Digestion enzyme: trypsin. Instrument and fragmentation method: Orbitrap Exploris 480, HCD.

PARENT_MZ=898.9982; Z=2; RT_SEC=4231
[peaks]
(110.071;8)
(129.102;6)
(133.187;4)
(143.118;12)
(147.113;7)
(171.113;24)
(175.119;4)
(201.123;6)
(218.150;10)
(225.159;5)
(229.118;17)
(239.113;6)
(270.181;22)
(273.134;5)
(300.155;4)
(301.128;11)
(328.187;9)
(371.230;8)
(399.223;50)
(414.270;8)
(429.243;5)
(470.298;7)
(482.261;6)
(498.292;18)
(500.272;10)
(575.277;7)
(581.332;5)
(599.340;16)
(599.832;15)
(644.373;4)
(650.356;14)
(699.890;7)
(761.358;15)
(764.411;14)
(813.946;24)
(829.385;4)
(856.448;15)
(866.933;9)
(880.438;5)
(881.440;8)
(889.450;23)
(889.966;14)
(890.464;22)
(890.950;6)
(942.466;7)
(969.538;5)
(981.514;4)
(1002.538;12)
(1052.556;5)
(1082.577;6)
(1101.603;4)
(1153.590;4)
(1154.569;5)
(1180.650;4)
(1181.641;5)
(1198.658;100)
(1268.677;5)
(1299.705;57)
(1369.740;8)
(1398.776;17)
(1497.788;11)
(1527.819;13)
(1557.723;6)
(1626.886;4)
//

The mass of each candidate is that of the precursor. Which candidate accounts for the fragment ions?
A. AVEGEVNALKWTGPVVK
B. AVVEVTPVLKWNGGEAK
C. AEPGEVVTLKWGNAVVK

B - AVVEVTPVLKWNGGEAK.

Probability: 0.99
Annotation: y1 147.113, y2 218.150, y6 575.277, y7 761.358, y8 889.450, y9 1002.538, y10 1101.603, y11 1198.658, y11^2+ 599.832, y12 1299.705, y12^2+ 650.356, y13 1398.776, y13^2+ 699.890, y14 1527.819, y14^2+ 764.411, y15 1626.886, y15^2+ 813.946, b2 171.113, b3 270.181, b4 399.223, b5 498.292, b6 599.340, y1-H2O 129.102, y2-NH3 201.123, y11-H2O 1180.650, b6-H2O 581.332, a2 143.118, a4 371.230, a5 470.298, int. VE 229.118, int. VVE 328.187
Likely co-fragmented peptide: HYQTGELIPDELVQR (2+), giving y1 175.119, b2 301.128, y5 644.373, b7 829.385, y7 856.448, b8 942.466, y8 969.538, y11 1268.677, y12 1369.740, y13 1497.788